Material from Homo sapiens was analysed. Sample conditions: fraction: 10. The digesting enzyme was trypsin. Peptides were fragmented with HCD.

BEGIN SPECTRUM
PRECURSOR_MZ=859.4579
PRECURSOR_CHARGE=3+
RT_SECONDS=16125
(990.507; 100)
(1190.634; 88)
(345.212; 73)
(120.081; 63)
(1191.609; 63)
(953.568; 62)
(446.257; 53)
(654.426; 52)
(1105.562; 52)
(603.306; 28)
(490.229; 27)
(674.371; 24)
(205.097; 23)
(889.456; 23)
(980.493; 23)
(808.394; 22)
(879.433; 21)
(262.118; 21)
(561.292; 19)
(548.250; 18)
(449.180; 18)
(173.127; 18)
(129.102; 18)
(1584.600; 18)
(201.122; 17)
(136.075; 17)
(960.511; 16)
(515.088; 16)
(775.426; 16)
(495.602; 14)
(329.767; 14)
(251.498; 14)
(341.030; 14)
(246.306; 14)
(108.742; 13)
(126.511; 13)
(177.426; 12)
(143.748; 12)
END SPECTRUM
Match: FGGIDILVNNASAISLTNTLDTPTK picked at isotope +1
Confidence: likely
Other contenders: FGGIDILVN(deam)NASAISLTNTLDTPTK, long shot; FGGIDILVNN(deam)ASAISLTNTLDTPTK, long shot
Precursor neutral mass: 2575.352 Da (M+1 peak)
Fragment ions, taking the likeliest candidate: 345.212 [y3 +PTK], 446.257 [y4 +T], 561.292 [y5 +D], 674.371 [y6 +L], 775.426 [y7 +T], 889.456 [y8 +N], 990.507 [y9 +T], 1190.634 [y11 +SL], 205.097 [b2 +FG], 262.118 [b3 +G], 490.229 [b5 +ID], 603.306 [b6 +I], 129.102 [y1-H2O], 173.127 [int(IS-CO)], 201.122 [int(IS)], 120.081 [Imm-F]